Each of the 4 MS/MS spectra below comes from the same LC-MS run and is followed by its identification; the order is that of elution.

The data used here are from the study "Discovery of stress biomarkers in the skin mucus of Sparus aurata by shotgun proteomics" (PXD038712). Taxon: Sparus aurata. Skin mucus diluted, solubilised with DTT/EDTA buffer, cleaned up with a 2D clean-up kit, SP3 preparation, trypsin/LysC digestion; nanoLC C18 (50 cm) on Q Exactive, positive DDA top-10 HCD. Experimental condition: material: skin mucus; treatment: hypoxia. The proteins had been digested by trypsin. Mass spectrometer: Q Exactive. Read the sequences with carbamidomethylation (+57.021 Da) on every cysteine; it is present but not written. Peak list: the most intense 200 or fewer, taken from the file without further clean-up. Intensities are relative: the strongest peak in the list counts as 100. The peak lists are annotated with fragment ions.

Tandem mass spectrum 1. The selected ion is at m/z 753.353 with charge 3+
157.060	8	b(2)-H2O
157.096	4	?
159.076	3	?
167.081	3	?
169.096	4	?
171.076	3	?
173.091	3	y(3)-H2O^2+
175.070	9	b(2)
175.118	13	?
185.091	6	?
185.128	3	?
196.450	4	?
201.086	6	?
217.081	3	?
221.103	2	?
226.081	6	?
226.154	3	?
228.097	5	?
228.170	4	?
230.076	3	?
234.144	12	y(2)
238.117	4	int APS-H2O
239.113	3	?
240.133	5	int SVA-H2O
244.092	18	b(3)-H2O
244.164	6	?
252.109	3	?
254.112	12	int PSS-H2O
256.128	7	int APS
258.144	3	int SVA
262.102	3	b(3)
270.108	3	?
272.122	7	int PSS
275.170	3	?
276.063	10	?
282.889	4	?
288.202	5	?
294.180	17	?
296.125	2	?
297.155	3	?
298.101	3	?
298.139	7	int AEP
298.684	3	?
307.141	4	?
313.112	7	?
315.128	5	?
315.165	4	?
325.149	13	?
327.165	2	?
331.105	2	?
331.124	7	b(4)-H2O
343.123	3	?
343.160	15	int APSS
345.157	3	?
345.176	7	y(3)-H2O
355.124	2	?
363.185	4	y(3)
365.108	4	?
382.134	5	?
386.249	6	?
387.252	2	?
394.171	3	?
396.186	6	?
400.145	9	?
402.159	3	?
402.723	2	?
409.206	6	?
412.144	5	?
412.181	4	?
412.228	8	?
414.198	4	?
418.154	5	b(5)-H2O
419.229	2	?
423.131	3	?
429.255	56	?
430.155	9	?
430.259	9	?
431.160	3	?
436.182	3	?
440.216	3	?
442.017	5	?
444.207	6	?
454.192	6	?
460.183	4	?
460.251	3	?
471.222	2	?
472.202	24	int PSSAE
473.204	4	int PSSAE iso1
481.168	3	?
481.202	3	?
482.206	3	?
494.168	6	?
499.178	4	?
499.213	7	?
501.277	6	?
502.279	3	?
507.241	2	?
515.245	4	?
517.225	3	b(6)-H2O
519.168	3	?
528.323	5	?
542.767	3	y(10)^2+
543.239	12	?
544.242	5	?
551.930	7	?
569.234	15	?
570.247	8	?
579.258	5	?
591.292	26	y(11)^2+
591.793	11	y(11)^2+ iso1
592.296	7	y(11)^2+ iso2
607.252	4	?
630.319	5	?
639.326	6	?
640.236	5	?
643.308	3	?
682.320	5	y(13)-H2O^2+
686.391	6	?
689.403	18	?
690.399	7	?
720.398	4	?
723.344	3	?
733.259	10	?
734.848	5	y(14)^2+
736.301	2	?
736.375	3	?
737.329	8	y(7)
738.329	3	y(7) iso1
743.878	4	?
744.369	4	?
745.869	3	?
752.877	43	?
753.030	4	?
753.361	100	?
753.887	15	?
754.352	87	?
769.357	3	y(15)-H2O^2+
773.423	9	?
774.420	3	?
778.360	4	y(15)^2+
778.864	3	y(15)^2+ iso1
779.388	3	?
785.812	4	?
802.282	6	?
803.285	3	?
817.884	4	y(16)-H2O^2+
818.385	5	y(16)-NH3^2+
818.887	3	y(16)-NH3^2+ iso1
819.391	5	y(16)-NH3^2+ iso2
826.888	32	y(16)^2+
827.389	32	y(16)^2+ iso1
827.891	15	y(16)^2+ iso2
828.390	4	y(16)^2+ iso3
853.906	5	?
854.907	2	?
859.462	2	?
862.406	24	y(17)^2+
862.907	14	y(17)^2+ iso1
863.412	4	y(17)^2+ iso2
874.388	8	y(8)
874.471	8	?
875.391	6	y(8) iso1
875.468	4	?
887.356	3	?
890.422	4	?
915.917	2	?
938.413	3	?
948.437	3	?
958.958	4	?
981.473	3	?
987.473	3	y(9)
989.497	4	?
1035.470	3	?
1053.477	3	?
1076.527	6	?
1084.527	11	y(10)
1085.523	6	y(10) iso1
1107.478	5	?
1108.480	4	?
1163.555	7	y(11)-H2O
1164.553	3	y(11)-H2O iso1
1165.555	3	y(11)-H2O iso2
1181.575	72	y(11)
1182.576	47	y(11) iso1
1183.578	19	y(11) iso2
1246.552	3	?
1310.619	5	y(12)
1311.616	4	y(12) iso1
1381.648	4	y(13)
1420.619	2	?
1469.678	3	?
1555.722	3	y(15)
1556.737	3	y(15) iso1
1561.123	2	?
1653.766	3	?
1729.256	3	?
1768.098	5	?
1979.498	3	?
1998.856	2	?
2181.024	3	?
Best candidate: SSSSSVAPSSAEPPIHTASDESK, confident

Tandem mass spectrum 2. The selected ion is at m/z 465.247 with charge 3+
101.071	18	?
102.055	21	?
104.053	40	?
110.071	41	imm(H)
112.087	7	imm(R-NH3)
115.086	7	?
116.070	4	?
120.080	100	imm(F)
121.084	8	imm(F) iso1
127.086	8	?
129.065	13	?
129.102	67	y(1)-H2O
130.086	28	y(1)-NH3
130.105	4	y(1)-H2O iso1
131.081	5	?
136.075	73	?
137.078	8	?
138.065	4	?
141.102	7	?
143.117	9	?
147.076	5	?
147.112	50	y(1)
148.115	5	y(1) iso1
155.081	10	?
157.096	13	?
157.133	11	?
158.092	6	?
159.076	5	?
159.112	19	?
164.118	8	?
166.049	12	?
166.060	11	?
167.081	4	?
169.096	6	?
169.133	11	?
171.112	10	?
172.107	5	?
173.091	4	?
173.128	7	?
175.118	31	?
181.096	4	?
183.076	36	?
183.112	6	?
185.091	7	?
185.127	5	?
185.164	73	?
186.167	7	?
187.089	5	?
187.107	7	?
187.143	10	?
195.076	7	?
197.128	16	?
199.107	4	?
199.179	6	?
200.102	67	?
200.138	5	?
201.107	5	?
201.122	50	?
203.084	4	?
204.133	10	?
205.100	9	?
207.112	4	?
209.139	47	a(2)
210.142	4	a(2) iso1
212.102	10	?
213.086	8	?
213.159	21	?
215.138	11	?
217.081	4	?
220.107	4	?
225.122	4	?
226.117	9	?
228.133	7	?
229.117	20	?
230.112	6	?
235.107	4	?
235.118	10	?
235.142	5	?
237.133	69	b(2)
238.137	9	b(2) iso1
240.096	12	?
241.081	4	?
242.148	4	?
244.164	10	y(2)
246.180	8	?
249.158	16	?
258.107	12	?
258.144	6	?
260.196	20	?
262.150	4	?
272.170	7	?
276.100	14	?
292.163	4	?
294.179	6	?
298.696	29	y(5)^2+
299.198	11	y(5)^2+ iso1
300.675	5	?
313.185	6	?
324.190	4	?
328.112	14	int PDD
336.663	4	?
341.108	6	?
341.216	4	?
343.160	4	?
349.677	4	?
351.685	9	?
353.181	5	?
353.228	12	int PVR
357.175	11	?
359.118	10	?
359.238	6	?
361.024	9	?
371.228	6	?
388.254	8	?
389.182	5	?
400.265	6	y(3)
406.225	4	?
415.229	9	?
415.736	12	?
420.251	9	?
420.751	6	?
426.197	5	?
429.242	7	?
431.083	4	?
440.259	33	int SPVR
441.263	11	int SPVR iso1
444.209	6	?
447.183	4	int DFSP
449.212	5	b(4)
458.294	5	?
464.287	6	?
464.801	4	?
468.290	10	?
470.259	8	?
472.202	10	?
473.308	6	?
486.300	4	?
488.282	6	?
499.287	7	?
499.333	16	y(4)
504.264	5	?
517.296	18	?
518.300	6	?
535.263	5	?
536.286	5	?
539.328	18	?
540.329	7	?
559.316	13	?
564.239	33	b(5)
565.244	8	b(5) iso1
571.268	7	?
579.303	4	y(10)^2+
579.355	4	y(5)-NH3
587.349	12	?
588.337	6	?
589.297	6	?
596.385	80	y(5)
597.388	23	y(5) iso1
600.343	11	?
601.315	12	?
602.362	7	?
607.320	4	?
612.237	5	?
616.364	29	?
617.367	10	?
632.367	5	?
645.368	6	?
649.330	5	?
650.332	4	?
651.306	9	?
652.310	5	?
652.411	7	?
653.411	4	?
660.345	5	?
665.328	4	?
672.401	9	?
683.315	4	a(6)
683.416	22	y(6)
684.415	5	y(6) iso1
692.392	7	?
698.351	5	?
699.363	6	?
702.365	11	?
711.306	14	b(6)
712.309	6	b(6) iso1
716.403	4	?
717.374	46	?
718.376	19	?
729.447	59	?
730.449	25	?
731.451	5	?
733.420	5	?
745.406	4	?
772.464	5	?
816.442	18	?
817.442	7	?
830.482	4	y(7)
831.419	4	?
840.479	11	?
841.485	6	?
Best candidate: HVPDDFSPVRPK, confident
Likely also present: AQLVEQLK (2+), giving b(2) 200.102, y(2) 260.196, b(3) 313.185, y(3) 388.254, y(4) 517.296, y(5) 616.364, y(6) 729.447

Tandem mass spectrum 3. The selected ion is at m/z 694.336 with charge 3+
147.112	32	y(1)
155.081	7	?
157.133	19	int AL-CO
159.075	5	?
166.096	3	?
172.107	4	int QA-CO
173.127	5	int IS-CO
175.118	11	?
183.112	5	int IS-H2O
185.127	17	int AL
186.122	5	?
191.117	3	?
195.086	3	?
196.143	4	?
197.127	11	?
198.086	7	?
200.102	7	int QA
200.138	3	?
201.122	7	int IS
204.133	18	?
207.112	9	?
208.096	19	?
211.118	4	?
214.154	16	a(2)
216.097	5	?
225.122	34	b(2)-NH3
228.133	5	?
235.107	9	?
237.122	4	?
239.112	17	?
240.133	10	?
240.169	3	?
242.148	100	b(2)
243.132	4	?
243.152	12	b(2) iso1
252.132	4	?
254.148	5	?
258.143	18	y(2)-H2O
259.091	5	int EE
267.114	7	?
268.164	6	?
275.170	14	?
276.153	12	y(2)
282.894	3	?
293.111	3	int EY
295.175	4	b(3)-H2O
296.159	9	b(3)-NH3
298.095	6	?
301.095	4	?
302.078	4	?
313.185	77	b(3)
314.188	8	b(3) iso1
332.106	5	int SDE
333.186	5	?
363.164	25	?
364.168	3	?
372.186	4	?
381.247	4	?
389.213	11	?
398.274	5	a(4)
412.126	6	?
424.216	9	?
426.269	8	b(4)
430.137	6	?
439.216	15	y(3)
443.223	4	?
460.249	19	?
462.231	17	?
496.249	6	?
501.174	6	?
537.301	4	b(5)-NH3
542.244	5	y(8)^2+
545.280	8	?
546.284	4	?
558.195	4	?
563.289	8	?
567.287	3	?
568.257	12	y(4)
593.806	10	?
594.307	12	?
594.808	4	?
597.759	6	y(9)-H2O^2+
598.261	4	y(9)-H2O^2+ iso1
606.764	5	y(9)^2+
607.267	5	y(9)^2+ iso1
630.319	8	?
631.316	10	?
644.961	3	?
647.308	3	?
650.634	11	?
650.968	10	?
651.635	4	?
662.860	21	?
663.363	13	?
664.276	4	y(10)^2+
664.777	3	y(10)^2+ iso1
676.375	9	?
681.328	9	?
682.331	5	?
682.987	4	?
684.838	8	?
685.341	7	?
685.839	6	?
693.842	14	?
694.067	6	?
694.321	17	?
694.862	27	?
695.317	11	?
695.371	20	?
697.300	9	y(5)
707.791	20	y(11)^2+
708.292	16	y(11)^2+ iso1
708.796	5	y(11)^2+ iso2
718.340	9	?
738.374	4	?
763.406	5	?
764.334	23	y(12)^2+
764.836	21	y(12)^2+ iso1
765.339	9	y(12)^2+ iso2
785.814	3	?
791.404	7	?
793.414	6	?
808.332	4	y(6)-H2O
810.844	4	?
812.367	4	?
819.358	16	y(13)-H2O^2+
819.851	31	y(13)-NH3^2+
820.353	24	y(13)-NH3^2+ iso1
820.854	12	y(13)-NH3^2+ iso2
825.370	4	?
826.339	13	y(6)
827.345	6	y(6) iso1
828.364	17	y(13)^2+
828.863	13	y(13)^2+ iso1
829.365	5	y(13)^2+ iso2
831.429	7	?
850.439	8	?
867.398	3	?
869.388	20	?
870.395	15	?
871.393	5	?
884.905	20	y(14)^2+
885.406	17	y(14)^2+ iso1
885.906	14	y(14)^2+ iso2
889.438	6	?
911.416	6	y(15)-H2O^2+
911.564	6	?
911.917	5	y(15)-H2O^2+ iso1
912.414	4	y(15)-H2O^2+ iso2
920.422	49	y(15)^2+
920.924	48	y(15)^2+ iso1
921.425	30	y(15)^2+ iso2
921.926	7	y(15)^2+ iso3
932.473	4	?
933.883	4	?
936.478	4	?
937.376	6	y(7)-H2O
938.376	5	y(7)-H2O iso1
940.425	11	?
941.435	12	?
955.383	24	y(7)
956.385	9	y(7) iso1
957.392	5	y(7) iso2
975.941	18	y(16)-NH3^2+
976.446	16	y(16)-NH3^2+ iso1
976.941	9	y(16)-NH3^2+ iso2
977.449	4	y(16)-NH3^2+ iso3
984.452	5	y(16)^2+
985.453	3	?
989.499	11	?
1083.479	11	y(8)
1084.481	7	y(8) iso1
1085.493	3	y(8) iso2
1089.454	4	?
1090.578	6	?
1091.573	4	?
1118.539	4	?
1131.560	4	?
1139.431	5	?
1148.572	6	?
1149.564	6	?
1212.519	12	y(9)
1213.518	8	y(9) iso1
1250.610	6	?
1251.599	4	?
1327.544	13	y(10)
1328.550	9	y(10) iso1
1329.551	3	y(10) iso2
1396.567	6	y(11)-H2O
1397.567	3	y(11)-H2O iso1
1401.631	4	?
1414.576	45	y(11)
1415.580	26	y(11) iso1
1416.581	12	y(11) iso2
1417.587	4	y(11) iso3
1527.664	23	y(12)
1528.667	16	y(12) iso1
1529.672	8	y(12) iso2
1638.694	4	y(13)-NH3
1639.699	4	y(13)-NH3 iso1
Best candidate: LQALQISDEKEEEEYEK, confident

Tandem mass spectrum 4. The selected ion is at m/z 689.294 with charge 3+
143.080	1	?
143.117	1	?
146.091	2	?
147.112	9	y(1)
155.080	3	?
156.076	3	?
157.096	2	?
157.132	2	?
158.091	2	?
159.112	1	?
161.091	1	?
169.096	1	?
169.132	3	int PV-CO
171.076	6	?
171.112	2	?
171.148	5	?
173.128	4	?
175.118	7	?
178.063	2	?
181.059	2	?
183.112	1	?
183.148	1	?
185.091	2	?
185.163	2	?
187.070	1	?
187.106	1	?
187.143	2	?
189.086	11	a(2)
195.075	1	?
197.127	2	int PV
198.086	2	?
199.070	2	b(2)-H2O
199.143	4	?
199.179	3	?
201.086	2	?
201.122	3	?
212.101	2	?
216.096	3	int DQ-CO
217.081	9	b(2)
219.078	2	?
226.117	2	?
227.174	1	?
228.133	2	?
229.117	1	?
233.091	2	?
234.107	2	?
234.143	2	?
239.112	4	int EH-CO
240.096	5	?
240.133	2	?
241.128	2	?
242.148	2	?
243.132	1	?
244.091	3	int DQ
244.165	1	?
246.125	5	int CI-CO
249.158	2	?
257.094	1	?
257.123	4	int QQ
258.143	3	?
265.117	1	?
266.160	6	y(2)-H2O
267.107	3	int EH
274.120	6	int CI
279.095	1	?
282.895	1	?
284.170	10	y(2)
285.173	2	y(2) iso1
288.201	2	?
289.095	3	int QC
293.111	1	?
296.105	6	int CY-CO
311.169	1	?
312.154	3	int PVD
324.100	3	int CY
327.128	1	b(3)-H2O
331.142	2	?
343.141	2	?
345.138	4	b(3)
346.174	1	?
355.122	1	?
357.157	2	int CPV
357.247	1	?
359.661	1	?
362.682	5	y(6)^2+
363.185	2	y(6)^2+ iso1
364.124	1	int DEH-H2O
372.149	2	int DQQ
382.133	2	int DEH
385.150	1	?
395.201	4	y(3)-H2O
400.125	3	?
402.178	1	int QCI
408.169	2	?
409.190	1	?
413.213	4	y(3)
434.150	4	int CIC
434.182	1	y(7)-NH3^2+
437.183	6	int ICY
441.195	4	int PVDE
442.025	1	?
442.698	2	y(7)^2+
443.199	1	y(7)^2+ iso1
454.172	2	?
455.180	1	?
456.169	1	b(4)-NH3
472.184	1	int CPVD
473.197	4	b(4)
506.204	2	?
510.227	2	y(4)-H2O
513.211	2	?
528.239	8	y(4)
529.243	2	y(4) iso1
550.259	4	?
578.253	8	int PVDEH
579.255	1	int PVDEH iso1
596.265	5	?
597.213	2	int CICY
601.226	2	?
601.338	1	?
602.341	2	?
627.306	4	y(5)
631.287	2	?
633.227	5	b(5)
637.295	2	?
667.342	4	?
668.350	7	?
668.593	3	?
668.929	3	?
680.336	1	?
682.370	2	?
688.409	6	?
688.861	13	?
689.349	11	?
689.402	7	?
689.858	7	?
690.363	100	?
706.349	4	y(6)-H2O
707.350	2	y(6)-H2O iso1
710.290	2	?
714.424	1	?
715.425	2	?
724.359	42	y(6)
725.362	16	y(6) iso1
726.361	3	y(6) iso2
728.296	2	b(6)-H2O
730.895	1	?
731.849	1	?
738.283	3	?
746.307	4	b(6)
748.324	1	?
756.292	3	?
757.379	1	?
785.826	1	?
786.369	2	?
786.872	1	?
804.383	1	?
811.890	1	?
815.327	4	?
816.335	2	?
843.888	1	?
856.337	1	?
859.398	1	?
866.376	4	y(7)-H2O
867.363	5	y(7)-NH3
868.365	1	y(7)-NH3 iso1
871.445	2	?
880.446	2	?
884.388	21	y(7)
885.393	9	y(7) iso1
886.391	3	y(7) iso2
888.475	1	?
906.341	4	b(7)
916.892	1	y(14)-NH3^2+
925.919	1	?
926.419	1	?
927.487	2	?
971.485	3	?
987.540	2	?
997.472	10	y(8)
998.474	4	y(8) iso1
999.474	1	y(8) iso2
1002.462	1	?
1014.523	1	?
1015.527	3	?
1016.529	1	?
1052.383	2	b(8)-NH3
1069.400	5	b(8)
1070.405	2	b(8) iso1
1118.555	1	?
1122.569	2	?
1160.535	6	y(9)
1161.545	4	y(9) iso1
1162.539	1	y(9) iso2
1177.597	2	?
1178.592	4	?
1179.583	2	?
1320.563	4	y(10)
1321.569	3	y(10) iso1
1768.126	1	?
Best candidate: TDQQCICYLCPVDEHK, confident